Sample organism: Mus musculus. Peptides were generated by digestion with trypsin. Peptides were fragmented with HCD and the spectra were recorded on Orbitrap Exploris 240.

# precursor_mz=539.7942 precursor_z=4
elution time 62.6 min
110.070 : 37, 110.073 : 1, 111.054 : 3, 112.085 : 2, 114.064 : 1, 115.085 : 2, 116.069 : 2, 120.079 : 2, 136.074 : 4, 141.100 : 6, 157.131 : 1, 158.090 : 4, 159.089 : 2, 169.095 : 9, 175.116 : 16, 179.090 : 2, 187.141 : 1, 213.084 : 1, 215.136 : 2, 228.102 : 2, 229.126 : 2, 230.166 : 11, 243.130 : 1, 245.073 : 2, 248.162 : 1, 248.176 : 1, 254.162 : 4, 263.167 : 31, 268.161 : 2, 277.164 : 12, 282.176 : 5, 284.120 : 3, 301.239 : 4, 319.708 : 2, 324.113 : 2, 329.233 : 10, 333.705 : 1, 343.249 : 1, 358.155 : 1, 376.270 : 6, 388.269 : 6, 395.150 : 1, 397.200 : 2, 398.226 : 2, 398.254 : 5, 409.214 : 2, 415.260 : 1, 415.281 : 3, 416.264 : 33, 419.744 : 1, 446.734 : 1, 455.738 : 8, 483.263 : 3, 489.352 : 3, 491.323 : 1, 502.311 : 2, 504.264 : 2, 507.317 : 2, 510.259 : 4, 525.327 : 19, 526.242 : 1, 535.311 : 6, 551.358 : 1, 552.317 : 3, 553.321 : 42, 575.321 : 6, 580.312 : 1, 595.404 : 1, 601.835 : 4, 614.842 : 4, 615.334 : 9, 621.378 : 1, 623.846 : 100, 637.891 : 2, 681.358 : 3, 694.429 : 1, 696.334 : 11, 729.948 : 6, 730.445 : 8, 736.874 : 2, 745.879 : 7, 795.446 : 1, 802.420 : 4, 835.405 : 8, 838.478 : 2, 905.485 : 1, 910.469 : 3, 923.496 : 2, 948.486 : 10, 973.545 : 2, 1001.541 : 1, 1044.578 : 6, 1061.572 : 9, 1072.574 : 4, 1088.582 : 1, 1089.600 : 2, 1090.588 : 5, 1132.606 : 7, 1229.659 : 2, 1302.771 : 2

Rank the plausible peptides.
1) [TMT6plex]-VSHIEDPALIRWTYAR, 99%

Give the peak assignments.
110.070  imm(H)
112.085  imm(R-NH3)
136.074  imm(Y)
141.100  internal-PA-CO
158.090  y1-NH3
159.089  imm(W)
169.095  internal-PA
175.116  y1
213.084  internal-DP
215.136  internal-IE-CO
229.126  y2-NH3
230.166  tag ion
243.130  internal-IE
245.073  internal-ED
268.161  b3-H2O++
277.164  b3++
282.176  internal-PAL
284.120  internal-DPA
301.239  a1
329.233  b1
333.705  b4++
358.155  internal-IED
388.269  a2
397.200  internal-DPAL
398.226  b5++
398.254  b2-H2O
409.214  y3
416.264  b2
446.734  b6-H2O++
455.738  b6++
483.263  y7++
504.264  b7++
510.259  y4
525.327  a3
535.311  b3-H2O
551.358  internal-PALIR
553.321  b3
575.321  y9++
614.842  y10-H2O++
615.334  y10-NH3++
623.846  y10++
681.358  y11++
696.334  y5
736.874  y12-H2O++
745.879  y12++
795.446  b5
802.420  y13++
835.405  y6-NH3
910.469  b6
948.486  y7-NH3
1061.572  y8-NH3
1132.606  y9-NH3
1229.659  y10-NH3

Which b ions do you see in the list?
b1, b2, b3, b4, b5, b6 and b7.

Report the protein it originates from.
NADH dehydrogenase [ubiquinone] 1 beta subcomplex subunit 4 (Ndufb4, Q9CQC7), residues 57 to 72.

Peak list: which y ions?
y1, y3, y4, y5, y7, y9, y10, y11, y12 and y13.

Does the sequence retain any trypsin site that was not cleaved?
It contains 1, located after R11.